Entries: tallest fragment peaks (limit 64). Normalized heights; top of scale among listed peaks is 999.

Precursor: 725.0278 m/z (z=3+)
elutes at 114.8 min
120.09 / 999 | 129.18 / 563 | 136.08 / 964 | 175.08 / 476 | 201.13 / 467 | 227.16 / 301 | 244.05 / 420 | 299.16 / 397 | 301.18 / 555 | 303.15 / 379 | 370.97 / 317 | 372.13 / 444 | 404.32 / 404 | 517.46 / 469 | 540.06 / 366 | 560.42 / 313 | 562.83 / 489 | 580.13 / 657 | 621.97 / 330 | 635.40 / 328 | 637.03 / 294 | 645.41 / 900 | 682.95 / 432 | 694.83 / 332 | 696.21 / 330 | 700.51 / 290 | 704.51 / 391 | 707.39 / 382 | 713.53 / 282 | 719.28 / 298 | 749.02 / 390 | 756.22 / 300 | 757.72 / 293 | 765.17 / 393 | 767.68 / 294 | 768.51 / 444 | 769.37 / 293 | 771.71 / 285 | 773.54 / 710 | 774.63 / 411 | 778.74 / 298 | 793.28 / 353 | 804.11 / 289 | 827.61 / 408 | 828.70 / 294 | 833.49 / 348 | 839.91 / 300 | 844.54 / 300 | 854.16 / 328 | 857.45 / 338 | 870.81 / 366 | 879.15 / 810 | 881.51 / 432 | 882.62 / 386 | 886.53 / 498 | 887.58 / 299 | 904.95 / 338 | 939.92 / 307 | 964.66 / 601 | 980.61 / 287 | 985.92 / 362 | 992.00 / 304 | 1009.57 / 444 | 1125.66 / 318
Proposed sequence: ATNHTNEIQDYLQQLTGAR, 99%
Formula: C91H145N29O33; Mass error: +2.6 ppm; Explained intensity: 32%; Cleavages seen: 11 of 18; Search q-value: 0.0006; Precursor neutral mass: 2172.062 Da; Termini: one end was not made by the enzyme; Order not fixed by the main ion series: A1-I8
Peak assignments:
| m/z | ion |
|---|---|
| 136.08 | immonium Y |
| 175.08 | y1 |
| 303.15 | y3 |
| 404.32 | y4 |
| 517.46 | y5 |
| 562.83 | b10++ |
| 645.41 | y6 |
| 719.28 | precursor-H2O+++ |
| 756.22 | b13-H2O++ |
| 765.17 | b13++ |
| 773.54 | y7 |
| 774.63 | y7 isotope |
| 881.51 | b8 |
| 886.53 | y8 |
| 887.58 | y8 isotope |
| 964.66 | b17++ |
| 1009.57 | b9 |

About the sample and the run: The sample material stems from Homo sapiens. Recorded for this sample: material: neuron-derived exosomes from blood plasma; clinical group: Parkinson disease; extract: L1CAM immunocapture, S-trap tryptic digest. Enzymatic digestion was performed using trypsin. The fragmentation method was HCD, and the measurements were made on Orbitrap Fusion. Fragment masses are of low resolution, good to about 0.5 m/z.